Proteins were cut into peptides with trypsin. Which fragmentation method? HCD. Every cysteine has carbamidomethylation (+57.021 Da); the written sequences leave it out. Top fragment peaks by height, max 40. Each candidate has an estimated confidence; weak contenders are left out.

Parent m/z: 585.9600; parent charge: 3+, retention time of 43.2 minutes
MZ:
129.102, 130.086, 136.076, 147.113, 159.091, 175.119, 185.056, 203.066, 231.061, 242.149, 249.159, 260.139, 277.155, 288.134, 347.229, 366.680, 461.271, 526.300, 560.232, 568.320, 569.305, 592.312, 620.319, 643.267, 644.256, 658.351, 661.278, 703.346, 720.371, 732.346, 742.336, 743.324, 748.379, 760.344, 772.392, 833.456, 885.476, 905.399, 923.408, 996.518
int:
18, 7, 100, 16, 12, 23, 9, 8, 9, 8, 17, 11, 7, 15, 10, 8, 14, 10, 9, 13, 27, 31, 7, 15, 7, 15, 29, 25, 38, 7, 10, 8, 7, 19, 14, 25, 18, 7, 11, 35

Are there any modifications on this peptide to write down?
None.

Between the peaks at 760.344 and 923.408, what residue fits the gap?
Observed difference: 163.064. Matching residue: tyrosine (Y). Residue mass: 163.063.

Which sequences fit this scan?
DDSKNSLYLQMNSLK
P(correct): 90%

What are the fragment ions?
136.076 -> Imm-Y, 720.371 -> y6, 996.518 -> y8, 592.312 -> y5, 833.456 -> y7, 703.346 -> y6-NH3, 760.344 -> b7, 129.102 -> y1-H2O, 249.159 -> internal-LY-CO, 147.113 -> y1, 461.271 -> y4, 923.408 -> b8, 347.229 -> y3, 742.336 -> b7-H2O, 231.061 -> b2, 560.232 -> b5, 242.149 -> internal-LQ, 203.066 -> a2, 743.324 -> b7-NH3, 277.155 -> internal-LY, 905.399 -> b8-H2O, 130.086 -> y1-NH3

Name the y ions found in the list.
y1, y3, y4, y5, y6, y7 and y8.

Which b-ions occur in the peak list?
b2, b5, b7 and b8.

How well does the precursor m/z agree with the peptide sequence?
Taking 585.9576 as the calculated m/z, the error equals +4.1 ppm.